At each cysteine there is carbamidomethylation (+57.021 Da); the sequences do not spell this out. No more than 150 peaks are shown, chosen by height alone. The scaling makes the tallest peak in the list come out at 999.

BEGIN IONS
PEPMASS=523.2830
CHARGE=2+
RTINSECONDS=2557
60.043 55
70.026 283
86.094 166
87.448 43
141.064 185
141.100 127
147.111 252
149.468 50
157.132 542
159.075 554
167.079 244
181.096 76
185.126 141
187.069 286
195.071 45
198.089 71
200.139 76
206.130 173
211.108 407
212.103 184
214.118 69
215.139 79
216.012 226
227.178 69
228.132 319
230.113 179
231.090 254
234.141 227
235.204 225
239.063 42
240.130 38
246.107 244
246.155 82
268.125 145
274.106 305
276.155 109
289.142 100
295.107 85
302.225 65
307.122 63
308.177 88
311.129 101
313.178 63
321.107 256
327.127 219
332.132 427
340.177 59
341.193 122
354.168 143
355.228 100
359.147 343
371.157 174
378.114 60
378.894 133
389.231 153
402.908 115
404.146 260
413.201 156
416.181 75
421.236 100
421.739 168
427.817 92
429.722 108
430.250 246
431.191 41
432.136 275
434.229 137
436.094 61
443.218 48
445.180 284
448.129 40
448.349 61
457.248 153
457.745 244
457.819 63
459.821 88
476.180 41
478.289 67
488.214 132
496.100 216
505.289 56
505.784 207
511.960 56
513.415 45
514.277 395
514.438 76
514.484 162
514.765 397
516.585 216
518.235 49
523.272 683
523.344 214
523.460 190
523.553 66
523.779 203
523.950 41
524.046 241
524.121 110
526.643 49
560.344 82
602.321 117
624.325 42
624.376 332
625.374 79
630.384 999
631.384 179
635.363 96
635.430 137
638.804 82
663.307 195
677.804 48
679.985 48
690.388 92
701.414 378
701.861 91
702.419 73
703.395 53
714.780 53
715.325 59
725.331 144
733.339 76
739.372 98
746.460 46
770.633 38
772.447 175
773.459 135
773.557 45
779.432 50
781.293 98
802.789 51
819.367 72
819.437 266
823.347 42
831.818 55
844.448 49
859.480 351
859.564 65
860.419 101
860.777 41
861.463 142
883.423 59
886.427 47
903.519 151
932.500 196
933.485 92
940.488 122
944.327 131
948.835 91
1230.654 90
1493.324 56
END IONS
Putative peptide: DASAAAGLLEK
Confidence in the match: firm, 98%
Modified residues: none; Mass error: +6.0 ppm; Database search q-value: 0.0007; Precursor neutral mass: 1044.551 Da; Stretches of unproven order: D1-A2, A6-L8
Peak identities: 60.04 is S immonium; 86.09 is L/I immonium; 147.11 is y1; 159.08 is a2; 187.07 is b2; 212.10 is int(ASA-H2O); 214.12 is int(AAA); 230.11 is int(ASA); 246.11 is a3; 274.11 is b3; 276.16 is y2; 327.13 is b4-H2O; 389.23 is y3; 416.18 is b5; 421.24 is y9-H2O++; 421.74 is y9-NH3++; 430.25 is y9++; 457.25 is y10-NH3++; 514.28 is precursor-H2O++; 514.77 is precursor-NH3++; 630.38 is y6; 631.38 is y6 isotope; 701.41 is y7; 702.42 is y7 isotope; 772.45 is y8; 859.48 is y9

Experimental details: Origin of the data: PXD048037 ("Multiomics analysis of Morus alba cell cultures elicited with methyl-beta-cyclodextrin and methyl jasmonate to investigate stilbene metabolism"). The sample was taken from Morus alba. Conditions of this sample: material: suspension culture cells; extract: total protein, phenol extraction, tryptic digest. Proteolytic enzyme: trypsin. Which instrument and fragmentation? 6550 iFunnel Q-TOF LC/MS and CID.